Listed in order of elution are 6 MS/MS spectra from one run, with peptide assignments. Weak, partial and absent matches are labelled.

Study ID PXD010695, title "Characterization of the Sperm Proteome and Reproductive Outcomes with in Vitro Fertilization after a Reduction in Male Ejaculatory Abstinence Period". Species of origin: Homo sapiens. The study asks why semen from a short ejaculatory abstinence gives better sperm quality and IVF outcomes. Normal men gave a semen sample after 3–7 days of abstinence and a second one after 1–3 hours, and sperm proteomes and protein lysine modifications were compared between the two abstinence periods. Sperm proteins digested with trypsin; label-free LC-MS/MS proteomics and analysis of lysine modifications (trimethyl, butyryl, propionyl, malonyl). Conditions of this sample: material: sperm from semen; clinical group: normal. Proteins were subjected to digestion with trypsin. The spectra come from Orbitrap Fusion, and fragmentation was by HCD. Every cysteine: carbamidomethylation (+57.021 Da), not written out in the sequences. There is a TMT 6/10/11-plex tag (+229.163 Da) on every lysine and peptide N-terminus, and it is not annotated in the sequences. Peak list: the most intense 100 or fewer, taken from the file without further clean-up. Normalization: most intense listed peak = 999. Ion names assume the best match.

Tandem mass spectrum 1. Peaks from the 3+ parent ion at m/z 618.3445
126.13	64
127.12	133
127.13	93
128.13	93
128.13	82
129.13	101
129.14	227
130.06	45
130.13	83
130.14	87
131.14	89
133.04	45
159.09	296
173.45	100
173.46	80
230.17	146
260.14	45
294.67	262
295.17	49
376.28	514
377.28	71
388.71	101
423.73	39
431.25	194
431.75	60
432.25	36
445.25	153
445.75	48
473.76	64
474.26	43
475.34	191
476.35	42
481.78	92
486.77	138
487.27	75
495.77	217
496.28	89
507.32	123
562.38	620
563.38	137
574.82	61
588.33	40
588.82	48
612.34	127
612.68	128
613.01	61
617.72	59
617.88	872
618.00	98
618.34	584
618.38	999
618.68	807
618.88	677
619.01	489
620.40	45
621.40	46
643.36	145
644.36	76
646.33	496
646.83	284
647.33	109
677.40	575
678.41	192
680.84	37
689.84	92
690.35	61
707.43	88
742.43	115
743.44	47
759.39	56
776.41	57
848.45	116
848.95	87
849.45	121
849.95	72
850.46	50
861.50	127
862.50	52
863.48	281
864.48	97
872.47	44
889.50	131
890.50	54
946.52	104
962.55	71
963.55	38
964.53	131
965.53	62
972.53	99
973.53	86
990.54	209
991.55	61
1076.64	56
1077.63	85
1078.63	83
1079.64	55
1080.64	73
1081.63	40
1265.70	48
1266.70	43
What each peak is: 376.28 y1 +K | 475.34 y2 +V | 562.38 y3 +S | 677.40 y4 +N[+0.9840] | 863.48 y5 +W | 964.53 y6 +T | 1265.70 y9 +TSL | 588.33 b3 +RSD | 294.67 b3(2+) | 776.41 b5 +TS | 388.71 b5(2+) | 889.50 b6 +L | 445.25 b6(2+) | 990.54 b7 +T | 495.77 b7(2+) | 588.82 b8(2+) +W | 646.33 b9(2+) +N[+0.9840] | 689.84 b10(2+) +S | 423.73 y5-NH3(2+) | 946.52 y6-H2O | 473.76 y6-H2O(2+) | 759.39 b5-NH3 | 872.47 b6-NH3 | 972.53 b7-H2O | 486.77 b7-H2O(2+) | 680.84 b10-H2O(2+) | 861.50 a6 | 962.55 a7 | 612.34 precursor-H2O(3+) | 618.34 precursor(3+) | 159.09 imm W | 230.17 whole tag | 126.13 reporter | 127.12 reporter | 127.13 reporter | 128.13 reporter | 128.13 reporter | 129.13 reporter | 129.14 reporter | 130.13 reporter | 130.14 reporter | 131.14 reporter | 295.17 b3(2+) 13C | 377.28 y1 13C | 445.75 b6(2+) 13C | 474.26 y6-H2O(2+) 13C | 476.35 y2 13C | 487.27 b7-H2O(2+) 13C | 496.28 b7(2+) 13C | 563.38 y3 13C | 612.68 precursor-H2O(3+) 13C | 613.01 precursor-H2O(3+) 13C2 | 618.68 precursor(3+) 13C | 619.01 precursor(3+) 13C2 | 646.83 b9(2+) 13C | 647.33 b9(2+) 13C2 | 678.41 y4 13C | 690.35 b10(2+) 13C | 862.50 a6 13C | 864.48 y5 13C | 890.50 b6 13C | 963.55 a7 13C | 965.53 y6 13C | 973.53 b7-H2O 13C | 991.55 b7 13C | 1266.70 y9 13C
Candidate sequences:
  RSDTSLTWN[+0.9840]SVK, 99%
Modified residues: deamidation on N9; Cleavages seen: 8 of 11; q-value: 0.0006; Observed mass: 1852.012 Da; Residues the ladder does not order: R1-D3, T4-S5

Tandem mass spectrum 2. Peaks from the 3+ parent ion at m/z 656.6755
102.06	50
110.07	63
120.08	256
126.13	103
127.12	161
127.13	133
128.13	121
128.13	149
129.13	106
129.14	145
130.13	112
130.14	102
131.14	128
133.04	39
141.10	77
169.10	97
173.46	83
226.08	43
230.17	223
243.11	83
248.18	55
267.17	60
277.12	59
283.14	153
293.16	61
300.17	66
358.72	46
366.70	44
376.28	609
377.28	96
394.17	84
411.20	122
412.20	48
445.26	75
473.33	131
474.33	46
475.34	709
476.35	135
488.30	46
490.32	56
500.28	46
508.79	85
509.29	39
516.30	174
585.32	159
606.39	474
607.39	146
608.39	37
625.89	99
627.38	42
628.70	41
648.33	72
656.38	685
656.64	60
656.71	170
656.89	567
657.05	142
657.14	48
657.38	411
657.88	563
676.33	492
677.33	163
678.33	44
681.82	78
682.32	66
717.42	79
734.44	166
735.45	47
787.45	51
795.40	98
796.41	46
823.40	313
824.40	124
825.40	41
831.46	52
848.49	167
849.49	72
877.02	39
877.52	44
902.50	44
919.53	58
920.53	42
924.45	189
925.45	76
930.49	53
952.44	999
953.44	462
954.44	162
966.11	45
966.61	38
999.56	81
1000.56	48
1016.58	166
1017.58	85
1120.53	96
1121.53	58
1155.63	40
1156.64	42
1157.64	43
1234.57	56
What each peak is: 376.28 y1 +K | 475.34 y2 +V | 606.39 y3 +M | 734.44 y4 +Q | 848.49 y5 +N | 919.53 y6 +A | 1016.58 y7 +P | 508.79 y7(2+) | 445.26 b2 +TN | 516.30 b3 +A | 676.33 b4 +C | 823.40 b5 +F | 952.44 b6 +E | 1120.53 b8 +PA | 1234.57 b9 +N | 717.42 y4-NH3 | 831.46 y5-NH3 | 902.50 y6-NH3 | 999.56 y7-NH3 | 500.28 y7-NH3(2+) | 488.30 a3 | 648.33 a4 | 795.40 a5 | 924.45 a6 | 141.10 int PA-CO | 169.10 int PA | 243.11 int NQ | 277.12 int FE | 283.14 int PAN | 411.20 int PANQ | 102.06 imm E | 120.08 imm F | 133.04 imm C(cam) | 230.17 whole tag | 126.13 reporter | 127.12 reporter | 127.13 reporter | 128.13 reporter | 128.13 reporter | 129.13 reporter | 129.14 reporter | 130.13 reporter | 130.14 reporter | 131.14 reporter | 377.28 y1 13C | 412.20 int PANQ 13C | 476.35 y2 13C | 509.29 y7(2+) 13C | 607.39 y3 13C | 608.39 y3 13C2 | 677.33 b4 13C | 735.45 y4 13C | 796.41 a5 13C | 824.40 b5 13C | 825.40 b5 13C2 | 849.49 y5 13C | 920.53 y6 13C | 925.45 a6 13C | 953.44 b6 13C | 954.44 b6 13C2 | 1000.56 y7-NH3 13C | 1017.58 y7 13C | 1121.53 b8 13C
Candidate sequences:
  TNACFEPANQMVK, 99%
Modified residues: only the fixed ones; Cleavages seen: 11 of 12; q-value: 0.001; Observed mass: 1967.005 Da; Residues the ladder does not order: T1-N2

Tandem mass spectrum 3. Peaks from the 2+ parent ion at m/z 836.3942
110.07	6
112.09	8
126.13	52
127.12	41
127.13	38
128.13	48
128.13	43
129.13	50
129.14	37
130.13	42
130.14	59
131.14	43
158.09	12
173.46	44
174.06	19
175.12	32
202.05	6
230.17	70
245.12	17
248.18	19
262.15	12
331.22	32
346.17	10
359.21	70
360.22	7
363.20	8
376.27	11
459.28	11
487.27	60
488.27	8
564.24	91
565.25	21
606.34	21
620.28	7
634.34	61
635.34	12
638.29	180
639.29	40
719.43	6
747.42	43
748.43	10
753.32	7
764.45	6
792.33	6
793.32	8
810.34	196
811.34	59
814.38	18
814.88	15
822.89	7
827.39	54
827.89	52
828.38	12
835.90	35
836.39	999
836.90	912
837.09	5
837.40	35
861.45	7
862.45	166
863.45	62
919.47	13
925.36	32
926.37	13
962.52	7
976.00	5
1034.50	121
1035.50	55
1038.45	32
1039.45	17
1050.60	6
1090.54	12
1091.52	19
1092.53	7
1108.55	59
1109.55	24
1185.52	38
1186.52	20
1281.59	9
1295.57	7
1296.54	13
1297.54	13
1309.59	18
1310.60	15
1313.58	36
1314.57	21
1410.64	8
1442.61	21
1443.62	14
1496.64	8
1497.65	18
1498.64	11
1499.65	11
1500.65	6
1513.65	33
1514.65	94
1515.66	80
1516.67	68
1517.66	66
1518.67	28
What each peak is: 175.12 y1 +R | 262.15 y2 +S | 363.20 y3 +T | 638.29 y5 +GW[+31.9898] | 753.32 y6 +D | 810.34 y7 +G | 925.36 y8 +D | 1038.45 y9 +L | 1185.52 y10 +F | 1313.58 y11 +Q | 359.21 b1 +E | 487.27 b2 +Q | 634.34 b3 +F | 747.42 b4 +L | 862.45 b5 +D | 919.47 b6 +G | 1034.50 b7 +D | 1091.52 b8 +G | 1309.59 b9 +W[+31.9898] | 1410.64 b10 +T | 158.09 y1-NH3 | 245.12 y2-NH3 | 346.17 y3-NH3 | 564.24 y4-NH3 | 620.28 y5-H2O | 792.33 y7-H2O | 793.32 y7-NH3 | 1295.57 y11-H2O | 1296.54 y11-NH3 | 331.22 a1 | 459.28 a2 | 606.34 a3 | 719.43 a4 | 1281.59 a9 | 827.39 precursor-H2O(2+) | 836.39 precursor(2+) | 112.09 imm R-NH3 | 230.17 whole tag | 126.13 reporter | 127.12 reporter | 127.13 reporter | 128.13 reporter | 128.13 reporter | 129.13 reporter | 129.14 reporter | 130.13 reporter | 130.14 reporter | 131.14 reporter | 360.22 b1 13C | 488.27 b2 13C | 565.25 y4-NH3 13C | 635.34 b3 13C | 639.29 y5 13C | 748.43 b4 13C | 811.34 y7 13C | 827.89 precursor-H2O(2+) 13C | 836.90 precursor(2+) 13C | 837.40 precursor(2+) 13C2 | 863.45 b5 13C | 926.37 y8 13C | 1035.50 b7 13C | 1039.45 y9 13C | 1092.53 b8 13C | 1186.52 y10 13C | 1297.54 y11-NH3 13C | 1310.60 b9 13C | 1314.57 y11 13C
Candidate sequences:
  EQFLDGDGW[+31.9898]TSR, 90%
Modified residues: dioxidation on W9; Cleavages seen: 11 of 11; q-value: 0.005; Observed mass: 1670.774 Da; Residues the ladder does not order: none

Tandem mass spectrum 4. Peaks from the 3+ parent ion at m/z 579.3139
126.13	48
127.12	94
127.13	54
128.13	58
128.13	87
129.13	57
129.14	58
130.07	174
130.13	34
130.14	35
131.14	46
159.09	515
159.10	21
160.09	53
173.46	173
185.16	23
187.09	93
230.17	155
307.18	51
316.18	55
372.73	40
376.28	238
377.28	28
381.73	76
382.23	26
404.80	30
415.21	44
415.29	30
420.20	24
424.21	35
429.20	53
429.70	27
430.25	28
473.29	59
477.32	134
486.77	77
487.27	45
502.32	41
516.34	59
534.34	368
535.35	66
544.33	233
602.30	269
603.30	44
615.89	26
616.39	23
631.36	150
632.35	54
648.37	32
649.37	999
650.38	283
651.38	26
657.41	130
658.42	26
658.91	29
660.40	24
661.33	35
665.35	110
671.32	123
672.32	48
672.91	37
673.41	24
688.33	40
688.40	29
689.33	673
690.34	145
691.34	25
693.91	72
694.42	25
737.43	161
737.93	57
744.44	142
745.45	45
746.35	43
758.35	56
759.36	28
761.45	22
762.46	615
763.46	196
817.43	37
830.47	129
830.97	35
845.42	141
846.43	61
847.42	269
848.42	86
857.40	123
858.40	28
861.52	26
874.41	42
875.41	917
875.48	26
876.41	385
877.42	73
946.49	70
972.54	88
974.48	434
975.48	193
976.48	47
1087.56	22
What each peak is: 376.28 y1 +K | 477.32 y2 +T | 534.34 y3 +G | 649.37 y4 +N[+0.9840] | 762.46 y5 +L | 381.73 y5(2+) | 861.52 y6 +V | 430.25 b2 +AE | 602.30 b4 +GD | 689.33 b5 +S | 875.41 b6 +W | 974.48 b7 +V | 1087.56 b8 +L | 516.34 y3-H2O | 631.36 y4-H2O | 316.18 y4-H2O(2+) | 744.44 y5-H2O | 372.73 y5-H2O(2+) | 671.32 b5-H2O | 857.40 b6-H2O | 661.33 a5 | 847.42 a6 | 946.49 a7 | 159.09 imm W | 230.17 whole tag | 126.13 reporter | 127.12 reporter | 127.13 reporter | 128.13 reporter | 128.13 reporter | 129.13 reporter | 129.14 reporter | 130.13 reporter | 130.14 reporter | 131.14 reporter | 160.09 imm W 13C | 377.28 y1 13C | 382.23 y5(2+) 13C | 535.35 y3 13C | 603.30 b4 13C | 650.38 y4 13C | 651.38 y4 13C2 | 672.32 b5-H2O 13C | 690.34 b5 13C | 691.34 b5 13C2 | 745.45 y5-H2O 13C | 763.46 y5 13C | 848.42 a6 13C | 858.40 b6-H2O 13C | 876.41 b6 13C | 877.42 b6 13C2 | 975.48 b7 13C | 976.48 b7 13C2
Candidate sequences:
  AEGDSWVLN[+0.9840]GTK, 99%
Modified residues: deamidation on N9; Cleavages seen: 9 of 11; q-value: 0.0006; Observed mass: 1734.920 Da; Residues the ladder does not order: A1-E2, G3-D4

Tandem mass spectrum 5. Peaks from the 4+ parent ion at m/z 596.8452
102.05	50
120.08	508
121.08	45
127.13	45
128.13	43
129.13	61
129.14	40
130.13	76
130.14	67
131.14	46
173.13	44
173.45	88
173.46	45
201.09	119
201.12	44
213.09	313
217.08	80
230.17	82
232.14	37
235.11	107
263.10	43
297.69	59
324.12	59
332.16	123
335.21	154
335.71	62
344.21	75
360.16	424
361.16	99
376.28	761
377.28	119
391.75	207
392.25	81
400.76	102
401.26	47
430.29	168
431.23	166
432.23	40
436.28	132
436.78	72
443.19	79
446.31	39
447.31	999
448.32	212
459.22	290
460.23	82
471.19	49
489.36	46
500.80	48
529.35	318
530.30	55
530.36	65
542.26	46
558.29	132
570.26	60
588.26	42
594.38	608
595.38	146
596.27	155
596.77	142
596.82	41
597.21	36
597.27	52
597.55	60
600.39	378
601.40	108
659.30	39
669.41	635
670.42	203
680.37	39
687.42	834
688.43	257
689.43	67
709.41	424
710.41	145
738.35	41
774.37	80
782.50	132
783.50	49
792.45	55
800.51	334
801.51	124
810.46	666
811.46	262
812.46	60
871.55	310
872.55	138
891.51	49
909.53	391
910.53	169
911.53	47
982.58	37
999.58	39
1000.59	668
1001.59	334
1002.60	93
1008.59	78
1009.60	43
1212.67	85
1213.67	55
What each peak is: 376.28 y1 +K | 489.36 y2 +I | 430.29 b2 +SL | 687.42 b4 +TR | 344.21 b4(2+) | 800.51 b5 +I | 400.76 b5(2+) | 871.55 b6 +A | 436.28 b6(2+) | 600.39 y3-H2O | 669.41 b4-H2O | 335.21 b4-H2O(2+) | 782.50 b5-H2O | 391.75 b5-H2O(2+) | 810.46 b12-NH3(2+) | 102.05 imm E | 127.13 reporter | 128.13 reporter | 129.13 reporter | 129.14 reporter | 130.13 reporter | 130.14 reporter | 131.14 reporter | 335.71 b4-H2O(2+) 13C | 377.28 y1 13C | 392.25 b5-H2O(2+) 13C | 401.26 b5(2+) 13C | 436.78 b6(2+) 13C | 601.40 y3-H2O 13C | 670.42 b4-H2O 13C | 688.43 b4 13C | 689.43 b4 13C2 | 783.50 b5-H2O 13C | 801.51 b5 13C | 872.55 b6 13C
Candidate sequences:
  SLTRIAVNQHMREEIK at M+1, 60%
  SLTRIAVN[+0.9840]QHMREEIK, 30%
  SLTRIAVNQ[+0.9840]HMREEIK, 10%
The 1 Da shift has two readings: isotope or deamidation.
Observed mass: 2383.352 Da (M+1 peak)

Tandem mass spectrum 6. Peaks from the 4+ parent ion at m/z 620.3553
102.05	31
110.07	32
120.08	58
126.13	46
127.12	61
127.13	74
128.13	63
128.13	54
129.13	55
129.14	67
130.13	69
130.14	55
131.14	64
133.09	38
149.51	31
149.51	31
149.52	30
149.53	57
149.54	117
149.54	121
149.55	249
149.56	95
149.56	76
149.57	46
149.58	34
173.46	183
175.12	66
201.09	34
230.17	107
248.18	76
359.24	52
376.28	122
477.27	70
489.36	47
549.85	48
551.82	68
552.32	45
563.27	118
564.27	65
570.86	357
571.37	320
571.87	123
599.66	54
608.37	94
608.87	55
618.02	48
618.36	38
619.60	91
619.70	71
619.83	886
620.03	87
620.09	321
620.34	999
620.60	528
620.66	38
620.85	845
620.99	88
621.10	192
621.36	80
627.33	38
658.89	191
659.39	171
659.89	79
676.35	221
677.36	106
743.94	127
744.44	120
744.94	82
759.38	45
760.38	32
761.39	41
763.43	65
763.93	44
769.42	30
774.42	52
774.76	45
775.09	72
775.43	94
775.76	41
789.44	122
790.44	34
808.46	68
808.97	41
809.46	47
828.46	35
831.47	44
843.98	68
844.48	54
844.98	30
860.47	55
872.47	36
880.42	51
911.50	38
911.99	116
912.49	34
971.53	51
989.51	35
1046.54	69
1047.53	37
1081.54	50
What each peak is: 175.12 y1 +R | 551.82 y7(2+) | 608.37 y8(2+) +I | 658.89 y9(2+) +T | 743.94 y11(2+) +GI | 808.46 y12(2+) +E | 843.98 y13(2+) +A | 563.27 b3 +MSD | 676.35 b4 +I | 789.44 b5 +L | 860.47 b6 +A | 989.51 b7 +E | 1046.54 b8 +G | 619.60 precursor(4+) | 102.05 imm E | 230.17 whole tag | 126.13 reporter | 127.12 reporter | 127.13 reporter | 128.13 reporter | 128.13 reporter | 129.13 reporter | 129.14 reporter | 130.13 reporter | 130.14 reporter | 131.14 reporter | 552.32 y7(2+) 13C | 564.27 b3 13C | 608.87 y8(2+) 13C | 659.39 y9(2+) 13C | 659.89 y9(2+) 13C2 | 677.36 b4 13C | 744.44 y11(2+) 13C | 744.94 y11(2+) 13C2 | 790.44 b5 13C | 808.97 y12(2+) 13C | 844.48 y13(2+) 13C | 844.98 y13(2+) 13C2 | 1047.53 b8 13C
Candidate sequences:
  MSDILAEGITIVEDINKR at M+3, 99%
Modified residues: only the fixed ones; Cleavages seen: 10 of 17; Observed mass: 2477.392 Da (M+3 peak); Residues the ladder does not order: M1-D3, V12-K17